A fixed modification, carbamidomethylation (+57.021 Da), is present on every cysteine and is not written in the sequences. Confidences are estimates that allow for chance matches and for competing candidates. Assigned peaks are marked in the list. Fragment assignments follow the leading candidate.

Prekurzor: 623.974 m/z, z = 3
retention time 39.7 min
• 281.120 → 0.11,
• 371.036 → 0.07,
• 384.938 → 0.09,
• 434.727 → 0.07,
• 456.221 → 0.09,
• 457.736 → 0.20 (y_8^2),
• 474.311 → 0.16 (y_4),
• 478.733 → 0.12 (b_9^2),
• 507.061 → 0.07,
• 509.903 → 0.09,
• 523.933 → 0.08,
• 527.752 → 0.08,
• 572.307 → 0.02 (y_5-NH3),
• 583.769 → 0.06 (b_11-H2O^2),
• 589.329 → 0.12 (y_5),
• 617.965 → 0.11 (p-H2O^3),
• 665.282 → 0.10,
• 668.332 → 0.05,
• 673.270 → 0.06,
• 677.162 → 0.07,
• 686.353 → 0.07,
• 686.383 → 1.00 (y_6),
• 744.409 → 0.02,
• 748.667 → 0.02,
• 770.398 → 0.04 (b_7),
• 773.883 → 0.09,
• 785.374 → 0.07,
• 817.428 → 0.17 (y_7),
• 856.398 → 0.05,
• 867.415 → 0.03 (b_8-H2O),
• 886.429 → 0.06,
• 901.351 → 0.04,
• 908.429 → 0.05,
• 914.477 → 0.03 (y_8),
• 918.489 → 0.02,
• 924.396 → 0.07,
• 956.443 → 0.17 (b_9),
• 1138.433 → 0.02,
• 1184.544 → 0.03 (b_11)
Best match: TAIHAFEDAPMPDLVSR (0.90)
Modifications: none
Elemental formula: C82H128N22O26S
Bond coverage: 6 of 16
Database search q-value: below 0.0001
Protein: Cyclopropane fatty acid synthase-like protein (CCNA_02684, A0A0H3CCT6)
Organism: Caulobacter vibrioides
Order not fixed by the main ion series: T1-E7, D8-A9, L14-R17

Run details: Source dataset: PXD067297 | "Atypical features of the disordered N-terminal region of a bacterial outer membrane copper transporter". Taxonomy: Caulobacter vibrioides NA1000. Experimental condition: strain: NA1000; medium: PYE. The peptides result from digestion with trypsin. Acquired on timsTOF Pro.